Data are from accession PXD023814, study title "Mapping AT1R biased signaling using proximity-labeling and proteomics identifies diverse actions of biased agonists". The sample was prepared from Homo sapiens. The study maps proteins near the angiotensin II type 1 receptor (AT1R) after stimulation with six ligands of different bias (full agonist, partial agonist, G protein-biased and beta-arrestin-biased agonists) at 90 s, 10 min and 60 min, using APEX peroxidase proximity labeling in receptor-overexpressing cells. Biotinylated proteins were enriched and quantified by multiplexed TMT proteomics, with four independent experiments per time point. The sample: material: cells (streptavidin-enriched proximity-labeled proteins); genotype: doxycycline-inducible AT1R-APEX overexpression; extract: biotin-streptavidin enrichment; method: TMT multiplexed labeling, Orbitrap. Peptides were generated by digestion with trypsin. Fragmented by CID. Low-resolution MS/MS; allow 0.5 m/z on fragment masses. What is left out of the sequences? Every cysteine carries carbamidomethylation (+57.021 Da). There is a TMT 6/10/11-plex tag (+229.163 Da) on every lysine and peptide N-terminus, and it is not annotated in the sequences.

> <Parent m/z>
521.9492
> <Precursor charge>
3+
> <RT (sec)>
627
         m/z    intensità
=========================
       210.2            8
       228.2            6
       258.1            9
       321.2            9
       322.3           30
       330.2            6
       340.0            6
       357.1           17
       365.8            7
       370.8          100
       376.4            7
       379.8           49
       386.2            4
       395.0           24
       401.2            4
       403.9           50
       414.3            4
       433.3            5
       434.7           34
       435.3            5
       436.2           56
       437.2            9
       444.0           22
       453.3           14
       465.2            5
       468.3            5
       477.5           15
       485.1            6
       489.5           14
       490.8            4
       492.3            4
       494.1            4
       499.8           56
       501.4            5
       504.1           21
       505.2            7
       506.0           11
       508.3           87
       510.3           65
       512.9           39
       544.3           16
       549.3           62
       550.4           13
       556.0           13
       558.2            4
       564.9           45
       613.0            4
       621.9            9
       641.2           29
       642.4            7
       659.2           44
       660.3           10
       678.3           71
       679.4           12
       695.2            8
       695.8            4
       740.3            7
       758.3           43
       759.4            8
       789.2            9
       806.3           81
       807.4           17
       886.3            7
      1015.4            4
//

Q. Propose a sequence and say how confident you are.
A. PSSGTVQELNFR (confident)

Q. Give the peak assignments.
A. [(370.8, "b(6)-H2O++"), (508.3, "b(8)++"), (806.3, "y(6)+"), (678.3, "y(5)+"), (549.3, "y(4)+"), (436.2, "y(3)+"), (403.9, "y(6)++"), (379.8, "b(6)++"), (564.9, "b(9)++"), (659.2, "b(5)+"), (758.3, "b(6)+"), (434.7, "b(7)-H2O++"), (322.3, "y(2)+"), (641.2, "b(5)-H2O+"), (444.0, "b(7)++"), (504.1, "y(8)++"), (807.4, "y(6)+ iso1"), (453.3, "y(7)++"), (550.4, "y(4)+ iso1"), (556.0, "b(9)-H2O++"), (679.4, "y(5)+ iso1"), (660.3, "b(5)+ iso1"), (621.9, "b(10)++"), (437.2, "y(3)+ iso1"), (789.2, "y(6)-NH3+"), (759.4, "b(6)+ iso1"), (886.3, "b(7)+"), (642.4, "b(5)-H2O+ iso1"), (740.3, "b(6)-H2O+"), (1015.4, "b(8)+"), (386.2, "a(2)+"), (414.3, "b(2)+"), (558.2, "b(4)+")]